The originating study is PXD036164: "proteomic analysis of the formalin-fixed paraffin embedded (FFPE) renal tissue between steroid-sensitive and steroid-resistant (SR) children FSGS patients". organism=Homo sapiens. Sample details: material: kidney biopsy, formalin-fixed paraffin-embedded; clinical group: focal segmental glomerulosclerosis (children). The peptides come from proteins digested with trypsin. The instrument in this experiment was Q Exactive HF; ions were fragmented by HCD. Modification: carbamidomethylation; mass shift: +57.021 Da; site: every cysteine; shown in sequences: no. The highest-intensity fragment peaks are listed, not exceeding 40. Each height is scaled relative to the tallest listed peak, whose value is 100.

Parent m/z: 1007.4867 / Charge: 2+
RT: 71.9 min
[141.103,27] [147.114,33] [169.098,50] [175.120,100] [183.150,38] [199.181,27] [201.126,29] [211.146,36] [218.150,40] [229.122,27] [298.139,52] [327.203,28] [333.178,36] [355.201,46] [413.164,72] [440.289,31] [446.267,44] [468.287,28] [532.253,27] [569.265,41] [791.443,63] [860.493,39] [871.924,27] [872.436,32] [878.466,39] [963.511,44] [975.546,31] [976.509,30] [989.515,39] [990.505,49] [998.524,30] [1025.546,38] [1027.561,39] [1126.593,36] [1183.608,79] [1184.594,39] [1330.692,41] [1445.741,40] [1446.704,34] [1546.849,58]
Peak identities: 147.114 -> y1 +K, 218.150 -> y2 +A, 333.178 -> y3 +D, 446.267 -> y4 +I, 878.466 -> y8, 1025.546 -> y9 +F, 1126.593 -> y10 +T, 1183.608 -> y11 +G, 1330.692 -> y12 +F, 871.924 -> y16++, 569.265 -> b6, 201.126 -> y2-NH3
Candidate: VGDPAEDFGTFFS(fo)AVIDAK (confidence 0.85); other (confidence 0.15)
Elemental formula: C92H132N20O31
Monoisotopic mass: 2012.9367 Da
Error: +11.0 ppm
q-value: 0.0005
Protein match: Delta-1-pyrroline-5-carboxylate dehydrogenase, mitochondrial (ALDH4A1, P30038)
Species: Homo sapiens
Neutral mass: 2012.959 Da
Stretches of unproven order: V1-D3, P4-E6, F12-V15